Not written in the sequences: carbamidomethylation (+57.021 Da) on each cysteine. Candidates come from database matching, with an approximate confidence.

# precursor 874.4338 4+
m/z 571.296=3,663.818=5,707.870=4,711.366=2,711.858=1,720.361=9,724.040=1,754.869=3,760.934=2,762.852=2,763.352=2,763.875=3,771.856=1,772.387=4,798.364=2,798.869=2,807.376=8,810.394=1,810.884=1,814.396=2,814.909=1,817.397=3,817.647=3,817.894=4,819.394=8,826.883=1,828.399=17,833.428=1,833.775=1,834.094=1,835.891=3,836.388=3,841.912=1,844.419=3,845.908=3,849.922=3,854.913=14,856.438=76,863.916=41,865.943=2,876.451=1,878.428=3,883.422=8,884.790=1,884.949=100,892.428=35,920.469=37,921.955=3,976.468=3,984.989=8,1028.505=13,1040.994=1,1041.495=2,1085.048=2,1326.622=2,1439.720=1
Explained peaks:
ion	m/z
y14(2+)	707.870
y15(2+)	772.387
y17(2+)	856.438
y17(3+)	571.296
y18(2+)	884.949
y19(2+)	920.469
y20(2+)	984.989
y21(2+)	1028.505
y22(2+)	1085.048
b12	1326.622
b12(2+)	663.818
b13	1439.720
b13(2+)	720.361
b14(2+)	763.875
b15(2+)	828.399
b16(2+)	863.916
b17(2+)	892.428
b19(2+)	976.468
b20(2+)	1040.994
b14-H2O(2+)	754.869
b15-H2O(2+)	819.394
b16-H2O(2+)	854.913
b17-H2O(2+)	883.422
b20(2+) 13C	1041.495
Leading candidate: LPHNATTGYEELLSEAGPAEPTDSSGALQGGLRR
Est. probability: 0.60

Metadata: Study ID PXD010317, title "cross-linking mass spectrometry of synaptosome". Biological source: Mus musculus. The sample: run type: fraction series; strain: C57BL/6; material: hippocampus; extract: synaptosome fraction; treatment: DSSO cross-linking; fraction: SCX fraction 17. Proteins were proteolysed with trypsin. Spectra were recorded on LTQ Orbitrap Elite using CID fragmentation.